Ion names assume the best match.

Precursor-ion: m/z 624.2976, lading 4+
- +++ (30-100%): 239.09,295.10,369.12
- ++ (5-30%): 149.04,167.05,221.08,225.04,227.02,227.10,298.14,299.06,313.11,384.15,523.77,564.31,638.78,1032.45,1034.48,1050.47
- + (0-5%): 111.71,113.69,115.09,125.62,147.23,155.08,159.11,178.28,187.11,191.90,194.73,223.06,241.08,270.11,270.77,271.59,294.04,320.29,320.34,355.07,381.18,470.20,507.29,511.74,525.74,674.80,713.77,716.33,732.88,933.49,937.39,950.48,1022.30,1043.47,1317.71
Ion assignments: y4+ at 507.29; y5+ at 564.31; y10++ at 523.77; b2+ at 187.11; b8+ at 937.39; b9+ at 1050.47; b9++ at 525.74; b11++ at 638.78; b3-H2O+ at 298.14; b9-H2O+ at 1032.45; a2+ at 159.11
Plausible peptides:
  SVEMHHESIPEATPGDNVGFNVK 90%
Mods: none | Formula: C107H164N30O37S | Monoisotopic mass: 2493.1594 Da | Intensity explained: 15% | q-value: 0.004

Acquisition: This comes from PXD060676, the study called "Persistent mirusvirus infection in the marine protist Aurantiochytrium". Recorded for this sample: organism: Aurantiochytrium limacinum; strain: ATCC MYA-1381. Digestion enzyme: trypsin. Data were collected with HCD fragmentation on Orbitrap Fusion Lumos.